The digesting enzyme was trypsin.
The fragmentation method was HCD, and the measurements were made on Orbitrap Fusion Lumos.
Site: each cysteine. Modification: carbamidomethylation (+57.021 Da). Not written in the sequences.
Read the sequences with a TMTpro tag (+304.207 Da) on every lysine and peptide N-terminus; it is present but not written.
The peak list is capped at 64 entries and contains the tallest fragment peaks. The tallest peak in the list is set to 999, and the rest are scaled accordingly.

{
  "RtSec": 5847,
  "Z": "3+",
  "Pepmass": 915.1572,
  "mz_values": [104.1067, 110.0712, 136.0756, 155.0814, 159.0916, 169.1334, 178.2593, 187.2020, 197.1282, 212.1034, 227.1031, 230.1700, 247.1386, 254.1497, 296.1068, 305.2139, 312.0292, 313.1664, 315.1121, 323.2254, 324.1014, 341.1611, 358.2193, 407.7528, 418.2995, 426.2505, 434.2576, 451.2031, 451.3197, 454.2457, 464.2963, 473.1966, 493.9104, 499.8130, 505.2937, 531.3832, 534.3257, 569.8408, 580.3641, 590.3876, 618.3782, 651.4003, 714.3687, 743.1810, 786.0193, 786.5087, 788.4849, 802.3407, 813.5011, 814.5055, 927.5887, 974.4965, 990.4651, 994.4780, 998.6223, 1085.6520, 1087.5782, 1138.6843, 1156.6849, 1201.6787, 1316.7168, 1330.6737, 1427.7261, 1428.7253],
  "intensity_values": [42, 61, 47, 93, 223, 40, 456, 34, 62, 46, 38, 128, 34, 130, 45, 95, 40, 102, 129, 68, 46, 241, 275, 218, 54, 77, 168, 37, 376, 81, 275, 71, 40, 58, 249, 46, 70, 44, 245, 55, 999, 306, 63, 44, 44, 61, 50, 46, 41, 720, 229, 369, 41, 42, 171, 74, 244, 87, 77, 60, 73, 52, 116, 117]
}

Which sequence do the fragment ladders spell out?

With a charge of 3+, the precursor at m/z 915.1572 amounts to 2742.450 Da as a neutral molecule.

y ladder, read from the C-terminal end, beginning with water plus a proton (19.018):
y1 451.3197: +432.3019 = K(+304.21)
y2 580.3641: +129.0444 = E
y3 651.4003: +71.0362 = A
y5 974.4965: +323.0962 = a gap consistent with C(+57.02) + Y
y6 1087.5782: +113.0817 = L/I
y8 1330.6737: +243.0955 = a gap consistent with D + Q, or E + N, or G + W
y9 1427.7261: +97.0524 = P
The last y ion falls 1315.73 short of MH+, which corresponds to an unresolved gap

b-ion series, N-terminus onward, starting at 1.007 (a proton):
b1 434.2576: +433.2503 = E with the terminal +304.21
b2 505.2937: +71.0361 = A
b3 618.3782: +113.0845 = L/I
b5 814.5055: +196.1273 = a gap consistent with P + V
b6 927.5887: +113.0832 = L/I
b7 998.6223: +71.0336 = A
b8 1085.6520: +87.0297 = S
b9 1156.6849: +71.0329 = A
b10 1316.7168: +160.0319 = C(+57.02)

From these steps alone: EAL[196.1273]LASACP[243.0955]L[323.0962]AEK. Leu and Ile weigh the same, so both are written L.

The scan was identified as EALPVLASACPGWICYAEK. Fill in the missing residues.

- PV: calculated 196.121, observed 196.1273
- GW: calculated 243.101, observed 243.0955
- C(+57.02)Y: calculated 323.094, observed 323.0962
Peptide mass: 2742.437 Da (calculated).

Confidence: secure
Ion assignments:
y1: 451.3197
y2: 580.3641
y3: 651.4003
y5: 974.4965
y6: 1087.5782
y8: 1330.6737
y9: 1427.7261
y9++: 714.3687
b1: 434.2576
b2: 505.2937
b3: 618.3782
b5: 814.5055
b6: 927.5887
b7: 998.6223
b8: 1085.6520
b9: 1156.6849
b10: 1316.7168
b9-H2O: 1138.6843
a3: 590.3876
a5: 786.5087
internal PG: 155.0814
internal PV-CO: 169.1334
internal PV: 197.1282
internal CY-CO: 296.1068
internal CPG: 315.1121
internal CY: 324.1014
internal PGW: 341.1611
internal PGWI: 454.2457
imm. Y: 136.0756
imm. W: 159.0916
tag ion: 305.2139
y9 13C: 1428.7253